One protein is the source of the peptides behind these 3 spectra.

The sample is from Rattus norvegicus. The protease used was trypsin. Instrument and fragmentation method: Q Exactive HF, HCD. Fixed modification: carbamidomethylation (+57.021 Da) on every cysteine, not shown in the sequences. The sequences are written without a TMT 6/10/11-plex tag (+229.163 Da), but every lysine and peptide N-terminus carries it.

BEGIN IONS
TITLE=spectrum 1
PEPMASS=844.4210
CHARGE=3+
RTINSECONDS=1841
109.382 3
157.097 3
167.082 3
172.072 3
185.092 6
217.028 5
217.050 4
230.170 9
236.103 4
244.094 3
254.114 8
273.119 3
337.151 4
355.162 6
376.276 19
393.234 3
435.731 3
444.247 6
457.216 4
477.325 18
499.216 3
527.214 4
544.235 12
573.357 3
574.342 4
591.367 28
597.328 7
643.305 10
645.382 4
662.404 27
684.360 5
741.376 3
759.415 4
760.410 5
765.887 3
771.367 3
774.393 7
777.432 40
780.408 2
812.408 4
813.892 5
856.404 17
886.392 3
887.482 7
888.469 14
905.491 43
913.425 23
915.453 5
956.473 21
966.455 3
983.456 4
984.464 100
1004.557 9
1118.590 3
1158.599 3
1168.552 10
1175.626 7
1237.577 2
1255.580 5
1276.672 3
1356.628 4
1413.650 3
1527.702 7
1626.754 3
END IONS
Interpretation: YGFSGDGAPSSTGNVQDANTK
Confidence: 0.99
Other candidates: none
Identified fragments: [(984.46, "b8"), (905.49, "y6"), (777.43, "y5"), (591.37, "y3"), (662.40, "y4"), (913.43, "b7"), (956.47, "a8"), (376.28, "y1"), (477.33, "y2"), (856.40, "b6"), (888.47, "y6-17"), (544.24, "internal PSSTGN"), (1168.55, "b10"), (230.17, "cleaved tag"), (1004.56, "y7"), (1175.63, "y9"), (597.33, "b3"), (774.39, "y13^2"), (1527.70, "b14"), (887.48, "y6-18"), (185.09, "internal PS"), (444.25, "y6-18^2"), (760.41, "y5-17"), (915.45, "y17-18^2"), (684.36, "b4"), (1255.58, "b11"), (759.42, "y5-18"), (645.38, "y4-17"), (574.34, "y3-17"), (1356.63, "b12"), (167.08, "internal PS-18"), (966.46, "b8-18"), (157.10, "internal PS-28"), (1413.65, "b13"), (172.07, "internal GN"), (244.09, "internal QD"), (741.38, "b5"), (1626.75, "b15"), (273.12, "internal TGN"), (765.89, "y13-17^2"), (1276.67, "y10"), (1158.60, "y9-17"), (393.23, "b1"), (573.36, "y3-18"), (1237.58, "b11-18")]

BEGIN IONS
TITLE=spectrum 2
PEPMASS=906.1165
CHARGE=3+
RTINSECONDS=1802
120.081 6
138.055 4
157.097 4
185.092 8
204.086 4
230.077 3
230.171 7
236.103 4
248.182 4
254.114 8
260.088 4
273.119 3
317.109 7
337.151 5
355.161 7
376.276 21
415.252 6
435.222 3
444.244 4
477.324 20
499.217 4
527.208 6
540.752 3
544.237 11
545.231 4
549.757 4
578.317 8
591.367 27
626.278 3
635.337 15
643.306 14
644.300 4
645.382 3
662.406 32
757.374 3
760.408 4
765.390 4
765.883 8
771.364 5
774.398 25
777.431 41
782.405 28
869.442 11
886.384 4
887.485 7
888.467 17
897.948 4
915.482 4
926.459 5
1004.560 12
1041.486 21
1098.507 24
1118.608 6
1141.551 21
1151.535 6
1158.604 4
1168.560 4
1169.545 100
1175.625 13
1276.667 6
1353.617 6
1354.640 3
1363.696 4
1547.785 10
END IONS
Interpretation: ANYGFSGDGAPSSTGNVQDANTK
Confidence: 0.99
Other candidates: none
Identified fragments: [(1169.55, "b10"), (777.43, "y5"), (662.41, "y4"), (782.41, "b5"), (591.37, "y3"), (774.40, "y13^2"), (1098.51, "b9"), (1141.55, "a10"), (1041.49, "b8"), (376.28, "y1"), (477.32, "y2"), (888.47, "y6-17"), (635.34, "b4"), (1175.63, "y9"), (1004.56, "y7"), (869.44, "b6"), (544.24, "internal PSSTGN"), (1547.79, "y13"), (578.32, "b3"), (185.09, "internal PS"), (765.88, "y13-17^2"), (230.17, "cleaved tag"), (887.49, "y6-18"), (317.11, "internal SGDG"), (120.08, "imm F"), (1118.61, "y8"), (1276.67, "y10"), (415.25, "b2"), (1151.54, "y21^2"), (926.46, "b7"), (760.41, "y5-17"), (260.09, "internal SGD"), (1363.70, "y11"), (1158.60, "y9-17"), (157.10, "internal PS-28"), (444.24, "y6-18^2"), (230.08, "internal GDG"), (273.12, "internal TGN"), (645.38, "y4-17")]

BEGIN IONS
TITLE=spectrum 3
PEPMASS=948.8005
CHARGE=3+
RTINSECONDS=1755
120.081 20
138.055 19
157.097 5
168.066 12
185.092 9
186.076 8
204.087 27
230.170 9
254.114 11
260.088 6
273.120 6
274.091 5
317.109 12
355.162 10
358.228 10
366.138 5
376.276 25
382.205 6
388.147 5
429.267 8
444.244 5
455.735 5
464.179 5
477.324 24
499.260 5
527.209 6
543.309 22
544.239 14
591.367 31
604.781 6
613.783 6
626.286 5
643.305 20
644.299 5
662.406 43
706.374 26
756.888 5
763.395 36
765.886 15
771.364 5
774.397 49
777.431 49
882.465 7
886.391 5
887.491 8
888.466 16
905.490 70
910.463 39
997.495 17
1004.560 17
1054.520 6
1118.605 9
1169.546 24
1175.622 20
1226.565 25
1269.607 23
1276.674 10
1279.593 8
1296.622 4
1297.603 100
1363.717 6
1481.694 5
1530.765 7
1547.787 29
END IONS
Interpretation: QANYGFSGDGAPSSTGNVQDANTK
Confidence: 0.99
Other candidates: none
Identified fragments: [(1297.60, "b11"), (905.49, "y6"), (774.40, "y13^2"), (777.43, "y5"), (662.41, "y4"), (910.46, "b6"), (763.40, "b5"), (591.37, "y3"), (1547.79, "y13"), (706.37, "b4"), (376.28, "y1"), (1226.57, "b10"), (477.32, "y2"), (1169.55, "b9"), (1269.61, "a11"), (543.31, "b3"), (120.08, "imm F"), (1175.62, "y9"), (1004.56, "y7"), (997.50, "b7"), (888.47, "y6-17"), (765.89, "y13-17^2"), (544.24, "internal PSSTGN"), (317.11, "internal SGDG"), (358.23, "b1"), (1276.67, "y10"), (1118.61, "y8"), (185.09, "internal PS"), (230.17, "cleaved tag"), (429.27, "b2"), (1279.59, "b11-18"), (1530.77, "y13-17"), (882.47, "a6"), (1054.52, "b8"), (273.12, "internal TGN"), (260.09, "internal SGD"), (157.10, "internal PS-28"), (1481.69, "b13"), (444.24, "y6-18^2")]

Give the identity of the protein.
17S U2 SnRNP complex component HTATSF1 (Htatsf1, A6KSQ2).

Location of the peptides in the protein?
QANYGFSGDGAPSSTGNVQDANTK (72-95), ANYGFSGDGAPSSTGNVQDANTK (73-95), YGFSGDGAPSSTGNVQDANTK (75-95).

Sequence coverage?
covered=24; length=776 residues; coverage=3%